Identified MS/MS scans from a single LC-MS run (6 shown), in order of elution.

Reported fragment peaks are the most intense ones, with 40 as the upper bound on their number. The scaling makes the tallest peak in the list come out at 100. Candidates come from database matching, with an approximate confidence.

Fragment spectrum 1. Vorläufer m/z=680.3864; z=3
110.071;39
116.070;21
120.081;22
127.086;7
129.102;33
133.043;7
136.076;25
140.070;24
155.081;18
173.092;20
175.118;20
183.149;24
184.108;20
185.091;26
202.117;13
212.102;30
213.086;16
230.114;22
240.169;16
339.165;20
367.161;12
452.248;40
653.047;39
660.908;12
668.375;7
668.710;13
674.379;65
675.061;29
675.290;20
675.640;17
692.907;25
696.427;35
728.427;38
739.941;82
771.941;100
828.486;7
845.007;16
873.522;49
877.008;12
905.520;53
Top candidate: QTGPISATLVM(+15.99)TRPIKGPR
Probability correct: 90%
Other possibilities: none close
Share of listed intensity explained: 55%
Interpreted peaks:
- 771.941: y14(2+)
- 739.941: y14-CH4SO(2+)
- 674.379: precursor-H2O(3+)
- 905.520: y17(2+)
- 873.522: y17-CH4SO(2+)
- 728.427: y13(2+)
- 696.427: y13-CH4SO(2+)
- 212.102: b2-H2O
- 692.907: y12(2+)
- 230.114: b2
- 175.118: y1
- 845.007: y16-CH4SO(2+)
- 213.086: b2-NH3
- 202.117: a2
- 877.008: y16(2+)
- 367.161: b4-NH3
- 660.908: y12-CH4SO(2+)
- 828.486: y15(2+)

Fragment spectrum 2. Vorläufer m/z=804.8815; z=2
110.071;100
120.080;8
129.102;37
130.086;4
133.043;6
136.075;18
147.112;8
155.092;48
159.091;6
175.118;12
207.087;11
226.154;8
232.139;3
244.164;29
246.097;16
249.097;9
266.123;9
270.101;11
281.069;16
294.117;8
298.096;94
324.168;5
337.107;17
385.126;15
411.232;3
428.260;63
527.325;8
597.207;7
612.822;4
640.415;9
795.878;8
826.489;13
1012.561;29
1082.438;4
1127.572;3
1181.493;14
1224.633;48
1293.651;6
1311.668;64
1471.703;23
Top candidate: HC(+57.02)SPDGEWLVPVGR
Probability correct: 99%
Other possibilities: none close
Share of listed intensity explained: 69%
Interpreted peaks:
- 110.071: immonium H
- 298.096: b2
- 1311.668: y12
- 428.260: y4
- 1224.633: y11
- 1012.561: y9
- 1471.703: y13
- 385.126: b3
- 1181.493: b10
- 826.489: y7
- 175.118: y1
- 270.101: a2
- 640.415: y6
- 527.325: y5
- 795.878: precursor-H2O(2+)
- 597.207: b5
- 133.043: immonium C(cam)
- 1293.651: y12-H2O
- 159.091: immonium W
- 1082.438: b9
- 612.822: y11(2+)
- 411.232: y4-NH3
- 1127.572: y10
- 232.139: y2

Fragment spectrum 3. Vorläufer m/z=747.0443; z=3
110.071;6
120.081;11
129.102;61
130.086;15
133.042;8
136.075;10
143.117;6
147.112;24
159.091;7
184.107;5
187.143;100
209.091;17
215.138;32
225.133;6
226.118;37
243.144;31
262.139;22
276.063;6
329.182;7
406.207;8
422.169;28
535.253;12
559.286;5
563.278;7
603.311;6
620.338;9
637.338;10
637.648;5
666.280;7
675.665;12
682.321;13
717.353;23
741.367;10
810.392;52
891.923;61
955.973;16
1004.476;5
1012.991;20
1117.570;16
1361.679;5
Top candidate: TLNKYWC(+57.02)RPPQIFLC(+57.02)DK
Probability correct: 99%
Other possibilities: none close
Share of listed intensity explained: 93%
Interpreted peaks:
- 187.143: a2
- 891.923: y13(2+)
- 129.102: y1-H2O
- 810.392: y12(2+)
- 226.118: internal PQ
- 215.138: b2
- 243.144: internal NK
- 422.169: y3
- 147.112: y1
- 717.353: y11(2+)
- 262.139: y2
- 1012.991: y15(2+)
- 1117.570: y9
- 955.973: y14(2+)
- 130.086: y1-NH3
- 682.321: y5
- 535.253: y4
- 675.665: y15(3+)
- 120.081: immonium F
- 741.367: precursor-NH3(3+)
- 637.338: y10(2+)
- 136.075: immonium Y
- 620.338: b5
- 133.042: immonium C(cam)
- 406.207: internal NKY
- 159.091: immonium W
- 329.182: b3
- 666.280: internal YWC(+57.02)R
- 603.311: b5-NH3
- 276.063: internal C(+57.02)D
- 1004.476: y15-NH3(2+)
- 637.648: y14(3+)
- 559.286: y9(2+)

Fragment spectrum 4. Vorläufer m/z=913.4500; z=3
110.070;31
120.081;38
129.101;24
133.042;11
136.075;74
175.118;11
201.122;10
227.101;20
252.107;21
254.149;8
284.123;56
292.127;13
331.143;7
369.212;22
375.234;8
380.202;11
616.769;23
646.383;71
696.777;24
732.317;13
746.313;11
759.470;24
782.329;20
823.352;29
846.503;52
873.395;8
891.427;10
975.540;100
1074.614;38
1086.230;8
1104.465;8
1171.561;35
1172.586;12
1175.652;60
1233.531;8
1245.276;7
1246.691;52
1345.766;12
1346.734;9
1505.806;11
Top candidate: HNKPDEGYYQC(+57.02)VATVESLGTIISR as its M+1 isotope
Probability correct: 90%
Other possibilities: none close
Share of listed intensity explained: 71%
Interpreted peaks:
- 975.540: y9
- 136.075: immonium Y
- 646.383: y6
- 1175.652: y11
- 1246.691: y12
- 846.503: y8
- 1074.614: y10
- 110.070: immonium H
- 823.352: b14-H2O(2+)
- 759.470: y7
- 696.777: b11(2+)
- 616.769: b10(2+)
- 252.107: b2
- 292.127: internal YQ
- 1345.766: y13
- 380.202: b3
- 746.313: b12(2+)
- 175.118: y1
- 133.042: immonium C(cam)
- 1505.806: y14
- 201.122: internal TV
- 375.234: y3
- 1104.465: b9
- 331.143: internal C(+57.02)VA

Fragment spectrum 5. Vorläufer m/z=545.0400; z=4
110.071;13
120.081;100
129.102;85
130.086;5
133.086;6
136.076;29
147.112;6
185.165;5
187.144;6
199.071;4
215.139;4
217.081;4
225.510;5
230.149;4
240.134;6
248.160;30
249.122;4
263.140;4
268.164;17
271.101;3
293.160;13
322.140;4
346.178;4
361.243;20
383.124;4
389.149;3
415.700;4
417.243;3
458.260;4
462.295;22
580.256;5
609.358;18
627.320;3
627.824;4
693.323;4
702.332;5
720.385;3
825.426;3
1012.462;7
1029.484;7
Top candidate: KVTEEDFYKLVSEFTITK
Probability correct: 99%
Other possibilities: none close
Share of listed intensity explained: 77%
Interpreted peaks:
- 120.081: immonium F
- 129.102: y1-H2O
- 248.160: y2
- 136.076: immonium Y
- 462.295: y4
- 361.243: y3
- 609.358: y5
- 1012.462: b8
- 147.112: y1
- 187.144: internal TI-CO
- 130.086: y1-NH3
- 702.332: b6
- 215.139: internal TI
- 249.122: internal FT
- 230.149: y2-H2O
- 199.071: internal SE-H2O
- 627.824: b10(2+) 13C
- 458.260: b4
- 217.081: internal SE
- 825.426: y7
- 720.385: b12(2+)
- 627.320: b10(2+)

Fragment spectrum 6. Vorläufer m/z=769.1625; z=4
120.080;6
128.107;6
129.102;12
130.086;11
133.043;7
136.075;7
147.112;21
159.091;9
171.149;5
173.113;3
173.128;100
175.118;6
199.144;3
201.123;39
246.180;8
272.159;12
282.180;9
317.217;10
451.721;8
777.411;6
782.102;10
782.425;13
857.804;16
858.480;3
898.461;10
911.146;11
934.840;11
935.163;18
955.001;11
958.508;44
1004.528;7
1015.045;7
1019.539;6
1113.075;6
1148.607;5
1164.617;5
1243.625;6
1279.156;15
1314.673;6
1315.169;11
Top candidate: TVAAC(+57.02)NLPIVRGPC(+57.02)RAFIQLWAFDAVK
Probability correct: 90%
Other possibilities: none close
Share of listed intensity explained: 62%
Interpreted peaks:
- 173.128: a2
- 958.508: y25(3+)
- 201.123: b2
- 147.112: y1
- 857.804: y22(3+)
- 272.159: b3
- 129.102: y1-H2O
- 911.146: y23(3+)
- 130.086: y1-NH3
- 317.217: y3
- 782.102: y20(3+)
- 159.091: immonium W
- 246.180: y2
- 133.043: immonium C(cam)
- 120.080: immonium F

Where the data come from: This one is from Homo sapiens. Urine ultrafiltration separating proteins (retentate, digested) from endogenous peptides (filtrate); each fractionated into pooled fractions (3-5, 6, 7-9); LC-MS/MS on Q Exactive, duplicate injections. The sample: material: urine; clinical group: healthy; extract: protein fraction (ultrafiltration retentate, digested); fraction: fraction 7-9; method: LC-MS/MS, Q Exactive. Tandem mass spectra were obtained by HCD.